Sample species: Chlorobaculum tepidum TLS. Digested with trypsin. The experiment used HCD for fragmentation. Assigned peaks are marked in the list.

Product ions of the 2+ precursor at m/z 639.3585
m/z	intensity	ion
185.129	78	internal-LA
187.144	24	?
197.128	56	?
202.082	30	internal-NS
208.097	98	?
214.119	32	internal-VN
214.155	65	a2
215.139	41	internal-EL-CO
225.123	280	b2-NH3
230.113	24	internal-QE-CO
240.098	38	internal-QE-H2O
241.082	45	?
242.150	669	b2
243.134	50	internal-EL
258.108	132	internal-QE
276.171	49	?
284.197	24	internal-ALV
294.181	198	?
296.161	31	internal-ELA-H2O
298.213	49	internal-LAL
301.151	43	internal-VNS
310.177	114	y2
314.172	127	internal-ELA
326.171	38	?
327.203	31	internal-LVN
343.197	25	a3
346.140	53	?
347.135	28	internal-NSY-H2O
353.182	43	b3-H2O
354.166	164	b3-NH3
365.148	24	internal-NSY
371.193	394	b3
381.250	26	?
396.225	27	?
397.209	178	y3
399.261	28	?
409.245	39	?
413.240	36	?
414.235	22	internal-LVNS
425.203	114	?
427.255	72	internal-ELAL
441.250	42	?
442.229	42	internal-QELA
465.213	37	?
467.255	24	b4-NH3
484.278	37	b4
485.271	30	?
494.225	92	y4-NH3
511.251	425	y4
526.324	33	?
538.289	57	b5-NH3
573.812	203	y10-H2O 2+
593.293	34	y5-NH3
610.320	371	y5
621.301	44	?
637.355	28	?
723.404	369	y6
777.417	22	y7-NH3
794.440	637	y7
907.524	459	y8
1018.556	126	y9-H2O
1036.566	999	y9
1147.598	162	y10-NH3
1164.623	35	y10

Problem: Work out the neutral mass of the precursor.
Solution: In daltons, 1276.702, from (m/z − 1.00728) × 2.

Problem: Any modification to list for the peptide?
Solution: No, none.

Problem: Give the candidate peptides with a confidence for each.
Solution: LQELALVNSYK
How sure: very high, 99%

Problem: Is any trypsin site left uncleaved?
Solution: None.